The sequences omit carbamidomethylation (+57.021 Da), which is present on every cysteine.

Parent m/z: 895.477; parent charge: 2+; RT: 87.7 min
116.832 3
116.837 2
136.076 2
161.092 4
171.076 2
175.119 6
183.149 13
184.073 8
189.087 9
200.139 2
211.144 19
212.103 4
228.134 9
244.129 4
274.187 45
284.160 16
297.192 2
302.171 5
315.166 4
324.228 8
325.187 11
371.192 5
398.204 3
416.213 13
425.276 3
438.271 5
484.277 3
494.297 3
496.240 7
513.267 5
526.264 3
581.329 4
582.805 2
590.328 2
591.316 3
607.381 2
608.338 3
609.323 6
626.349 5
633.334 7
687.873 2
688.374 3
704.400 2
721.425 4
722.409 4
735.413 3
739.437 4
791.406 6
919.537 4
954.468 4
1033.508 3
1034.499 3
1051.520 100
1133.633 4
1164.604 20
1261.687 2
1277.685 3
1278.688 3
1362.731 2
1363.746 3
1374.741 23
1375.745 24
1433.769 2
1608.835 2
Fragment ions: [(175.12, "y1 +R"), (274.19, "y2 +V"), (633.33, "y5 +PFD"), (791.41, "y7 +GT"), (954.47, "y8 +Y"), (1051.52, "y9 +P"), (526.26, "y9++"), (1164.60, "y10 +L"), (582.81, "y10++"), (1277.69, "y11 +I"), (1374.74, "y12 +P"), (687.87, "y12++"), (189.09, "b2 +TS"), (302.17, "b3 +L"), (416.21, "b4 +N"), (513.27, "b5 +P"), (626.35, "b6 +I"), (739.44, "b7 +L"), (1033.51, "y9-H2O"), (1034.50, "y9-NH3"), (171.08, "b2-H2O"), (284.16, "b3-H2O"), (398.20, "b4-H2O"), (496.24, "b5-NH3"), (608.34, "b6-H2O"), (609.32, "b6-NH3"), (721.43, "b7-H2O"), (722.41, "b7-NH3"), (161.09, "a2"), (183.15, "int(PI-CO)"), (200.14, "int(LN-CO)"), (211.14, "int(PI)"), (212.10, "int(NP)"), (228.13, "int(LN)"), (315.17, "int(SLN)"), (324.23, "int(PIL)"), (325.19, "int(LNP)"), (438.27, "int(LNPI)"), (136.08, "imm. Y"), (688.37, "y12++ 13C"), (1278.69, "y11 13C"), (1375.75, "y12 13C")]
Rank 1: TSLNPILPYGTPFDVR - 99%
Cleavages seen: 11 of 15; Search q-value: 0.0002; Species: Phaffia rhodozyma; Neutral mass: 1788.939 Da; Residues the ladder does not order: T1-S2, G10-T11, P12-D14

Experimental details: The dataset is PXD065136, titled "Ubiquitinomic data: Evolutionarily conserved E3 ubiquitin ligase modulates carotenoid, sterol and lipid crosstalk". The sample under study is from Phaffia rhodozyma. Sample details: strain: CBS 6938; genotype: wild type; material: cells; time: 12 h culture; extract: K-ε-GG ubiquitin remnant peptide enrichment. Proteins were cut into peptides with trypsin. Instrument: Q Exactive HF-X, HCD.